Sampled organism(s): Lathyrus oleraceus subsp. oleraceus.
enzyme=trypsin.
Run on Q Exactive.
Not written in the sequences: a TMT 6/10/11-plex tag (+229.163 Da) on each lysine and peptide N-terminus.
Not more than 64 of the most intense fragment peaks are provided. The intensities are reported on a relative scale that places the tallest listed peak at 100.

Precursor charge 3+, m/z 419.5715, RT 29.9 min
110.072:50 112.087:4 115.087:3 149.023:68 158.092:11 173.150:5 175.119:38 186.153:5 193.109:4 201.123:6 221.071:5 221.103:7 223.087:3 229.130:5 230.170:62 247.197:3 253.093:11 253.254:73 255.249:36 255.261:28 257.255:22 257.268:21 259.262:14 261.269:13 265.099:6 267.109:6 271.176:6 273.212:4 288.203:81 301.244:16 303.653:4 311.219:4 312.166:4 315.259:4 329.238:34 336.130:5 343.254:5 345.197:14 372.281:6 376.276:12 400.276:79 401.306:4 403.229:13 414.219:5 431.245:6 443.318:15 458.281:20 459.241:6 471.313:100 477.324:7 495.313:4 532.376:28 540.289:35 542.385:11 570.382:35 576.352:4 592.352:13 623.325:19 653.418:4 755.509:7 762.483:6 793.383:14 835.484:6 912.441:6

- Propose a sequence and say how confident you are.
  VAAVM[+15.9949]HDLR, probability 99%

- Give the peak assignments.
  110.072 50 imm(H)
112.087 4 imm(R-NH3)
115.087 3 ?
149.023 68 ?
158.092 11 y1-NH3+
173.150 5 ?
175.119 38 y1+
186.153 5 ?
193.109 4 ?
201.123 6 ?
221.071 5 ?
221.103 7 ?
223.087 3 ?
229.130 5 ?
230.170 62 tag ion
247.197 3 ?
253.093 11 int HD
253.254 73 ?
255.249 36 ?
255.261 28 ?
257.255 22 ?
257.268 21 ?
259.262 14 ?
261.269 13 ?
265.099 6 ?
267.109 6 ?
271.176 6 y2-NH3+
273.212 4 ?
288.203 81 y2+
301.244 16 a1+
303.653 4 ?
311.219 4 ?
312.166 4 ?
315.259 4 ?
329.238 34 b1+
336.130 5 ?
343.254 5 ?
345.197 14 ?
372.281 6 a2+
376.276 12 ?
400.276 79 b2+
401.306 4 ?
403.229 13 y3+
414.219 5 ?
431.245 6 ?
443.318 15 a3+
458.281 20 ?
459.241 6 ?
471.313 100 b3+
477.324 7 ?
495.313 4 ?
532.376 28 ?
540.289 35 y4+
542.385 11 a4+
570.382 35 b4+
576.352 4 ?
592.352 13 ?
623.325 19 y5-CH4SO+
653.418 4 b5-CH4SO+
755.509 7 ?
762.483 6 ?
793.383 14 ?
835.484 6 ?
912.441 6 ?